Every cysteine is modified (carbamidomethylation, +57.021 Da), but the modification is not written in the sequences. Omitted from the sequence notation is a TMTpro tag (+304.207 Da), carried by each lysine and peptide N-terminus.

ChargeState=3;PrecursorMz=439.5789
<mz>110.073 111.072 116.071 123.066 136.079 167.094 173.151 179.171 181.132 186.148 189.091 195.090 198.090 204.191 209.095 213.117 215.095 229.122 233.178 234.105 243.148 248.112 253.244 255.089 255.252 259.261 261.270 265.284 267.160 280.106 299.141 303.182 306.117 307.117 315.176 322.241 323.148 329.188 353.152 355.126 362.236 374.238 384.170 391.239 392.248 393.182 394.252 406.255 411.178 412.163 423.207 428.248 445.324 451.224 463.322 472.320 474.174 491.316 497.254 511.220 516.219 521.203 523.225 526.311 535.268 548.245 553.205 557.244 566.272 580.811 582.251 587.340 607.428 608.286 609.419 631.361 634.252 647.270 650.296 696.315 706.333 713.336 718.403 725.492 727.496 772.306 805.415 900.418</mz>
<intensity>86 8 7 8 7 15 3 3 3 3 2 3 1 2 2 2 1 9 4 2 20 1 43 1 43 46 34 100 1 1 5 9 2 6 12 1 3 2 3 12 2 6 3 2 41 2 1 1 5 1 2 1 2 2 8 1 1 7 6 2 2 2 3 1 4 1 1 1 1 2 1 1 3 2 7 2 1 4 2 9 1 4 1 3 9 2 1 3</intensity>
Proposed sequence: SVLSEGHQR
Confidence: highly likely
Also possible: none found
PTMs: only the fixed ones
Precursor mass error: -1.5 ppm
Matched intensity: 26%
Cleavages seen: 5 of 8
Measured neutral mass: 1315.715 Da
Order taken from the database: S4-E5, G6-H7, Q8-R9
Peak annotations:
* 110.073 = immonium H
* 303.182 = y2+
* 323.148 = int GHQ
* 392.248 = b1+
* 423.207 = y3-NH3+
* 463.322 = a2+
* 491.316 = b2+
* 497.254 = y4+
* 608.286 = y5-H2O+
* 696.315 = y6-NH3+
* 713.336 = y6+

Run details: The sample originates from Cricetulus griseus. Conditions of this sample: run type: fraction series; strain: CHO-K1 GS; material: cells; extract: tryptic peptides, high pH reversed-phase fraction; fraction: fraction 2. The protein sample was treated with trypsin for digestion. The mass spectrometer was timsTOF Pro.